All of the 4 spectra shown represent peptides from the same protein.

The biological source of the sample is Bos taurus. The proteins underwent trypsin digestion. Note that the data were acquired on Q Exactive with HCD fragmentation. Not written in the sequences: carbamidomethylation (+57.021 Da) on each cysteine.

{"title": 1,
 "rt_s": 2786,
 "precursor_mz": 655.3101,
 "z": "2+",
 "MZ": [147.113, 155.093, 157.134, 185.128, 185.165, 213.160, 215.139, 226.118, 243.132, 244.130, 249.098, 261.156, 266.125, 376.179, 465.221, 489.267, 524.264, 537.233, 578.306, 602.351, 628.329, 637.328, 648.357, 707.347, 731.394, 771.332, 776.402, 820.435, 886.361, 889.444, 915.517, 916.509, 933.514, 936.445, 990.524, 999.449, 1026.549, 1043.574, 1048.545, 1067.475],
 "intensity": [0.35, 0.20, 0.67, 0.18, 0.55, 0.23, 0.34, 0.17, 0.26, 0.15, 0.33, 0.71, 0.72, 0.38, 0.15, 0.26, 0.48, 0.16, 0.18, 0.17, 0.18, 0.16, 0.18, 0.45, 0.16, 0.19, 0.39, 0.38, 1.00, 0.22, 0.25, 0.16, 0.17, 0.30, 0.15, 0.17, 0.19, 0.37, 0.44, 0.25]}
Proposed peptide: ELMCQIETSAK
Match confidence: almost certain
Could also be: none close
Matched peaks:
  147.113 y1
  215.139 a2
  243.132 b2
  648.357 y6
  776.402 y7
  936.445 y8
  1067.475 y9
Probably mixed in: HQQALEILDNK, charge 2, m/z 654.85; its peaks: y2 261.156, b2 266.125, y3 376.179, b4 465.221, y4 489.267, b5 578.306, y5 602.351, b6 707.347, y6 731.394, y8 915.517, b8 933.514, y9 1043.574, b9 1048.545

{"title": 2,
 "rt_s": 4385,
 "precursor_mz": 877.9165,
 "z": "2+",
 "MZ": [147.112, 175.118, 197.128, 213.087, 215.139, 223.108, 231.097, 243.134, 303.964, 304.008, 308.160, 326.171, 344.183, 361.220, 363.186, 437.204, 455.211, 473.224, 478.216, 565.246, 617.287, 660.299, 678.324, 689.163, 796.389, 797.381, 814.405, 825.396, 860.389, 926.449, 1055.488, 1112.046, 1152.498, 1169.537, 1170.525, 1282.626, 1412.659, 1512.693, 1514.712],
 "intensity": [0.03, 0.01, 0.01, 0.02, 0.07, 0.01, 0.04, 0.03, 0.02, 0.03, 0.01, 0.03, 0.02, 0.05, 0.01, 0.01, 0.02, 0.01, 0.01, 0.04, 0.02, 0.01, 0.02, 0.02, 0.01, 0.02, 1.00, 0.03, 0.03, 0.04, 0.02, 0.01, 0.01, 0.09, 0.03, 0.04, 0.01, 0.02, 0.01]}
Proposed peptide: EITELNETFLSDSEK
Match confidence: almost certain
Could also be: none close
Matched peaks:
  147.112 y1
  215.139 a2
  243.134 b2
  326.171 b3-H2O
  344.183 b3
  363.186 y3
  455.211 b4-H2O
  473.224 b4
  478.216 y4
  565.246 y5
  678.324 y6
  825.396 y7
  926.449 y8
  1055.488 y9
  1152.498 y10-NH3
  1169.537 y10
  1282.626 y11
  1512.693 y13

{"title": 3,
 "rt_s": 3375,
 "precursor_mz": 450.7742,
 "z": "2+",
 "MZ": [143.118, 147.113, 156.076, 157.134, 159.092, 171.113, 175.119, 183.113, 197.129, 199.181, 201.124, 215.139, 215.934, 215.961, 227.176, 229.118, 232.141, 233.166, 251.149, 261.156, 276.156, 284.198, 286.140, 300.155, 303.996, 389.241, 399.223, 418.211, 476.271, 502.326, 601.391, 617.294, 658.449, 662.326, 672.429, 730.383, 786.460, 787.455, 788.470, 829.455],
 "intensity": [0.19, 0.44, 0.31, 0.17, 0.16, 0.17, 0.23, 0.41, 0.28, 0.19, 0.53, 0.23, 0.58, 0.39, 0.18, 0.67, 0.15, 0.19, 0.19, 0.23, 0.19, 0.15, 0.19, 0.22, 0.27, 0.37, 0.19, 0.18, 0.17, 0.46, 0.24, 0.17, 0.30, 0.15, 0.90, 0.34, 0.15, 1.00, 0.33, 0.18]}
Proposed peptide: LDAVLLEK
Match confidence: almost certain
Could also be: none close
Matched peaks:
  143.118 internal AV-CO
  147.113 y1
  171.113 internal AV
  199.181 internal LL-CO
  201.124 a2
  227.176 internal LL
  229.118 b2
  276.156 y2
  284.198 internal AVL
  286.140 internal DAV
  300.155 b3
  389.241 y3
  399.223 b4
  502.326 y4
  601.391 y5
  672.429 y6
  787.455 y7

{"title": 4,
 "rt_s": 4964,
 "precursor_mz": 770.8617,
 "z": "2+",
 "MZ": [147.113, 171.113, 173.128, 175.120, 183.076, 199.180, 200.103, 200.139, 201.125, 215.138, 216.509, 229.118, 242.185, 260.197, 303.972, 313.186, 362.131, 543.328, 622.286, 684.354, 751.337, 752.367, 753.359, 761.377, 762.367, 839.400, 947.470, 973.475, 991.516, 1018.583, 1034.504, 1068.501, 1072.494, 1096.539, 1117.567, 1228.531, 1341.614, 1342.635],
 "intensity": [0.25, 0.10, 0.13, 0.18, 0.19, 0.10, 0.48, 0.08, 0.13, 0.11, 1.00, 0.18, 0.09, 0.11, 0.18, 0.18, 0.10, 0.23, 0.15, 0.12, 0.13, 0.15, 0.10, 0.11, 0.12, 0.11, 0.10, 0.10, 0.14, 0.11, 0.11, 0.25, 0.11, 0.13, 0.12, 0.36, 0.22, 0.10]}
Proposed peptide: AQLCGFLEQMESK
Match confidence: almost certain
Could also be: none close
Matched peaks:
  147.113 y1
  183.076 b2-NH3
  200.103 b2
  313.186 b3
  622.286 y5
  1068.501 y9
  1228.531 y10
  1341.614 y11

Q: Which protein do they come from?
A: GRIP and coiled-coil domain containing 2 (GCC2, E1BB16).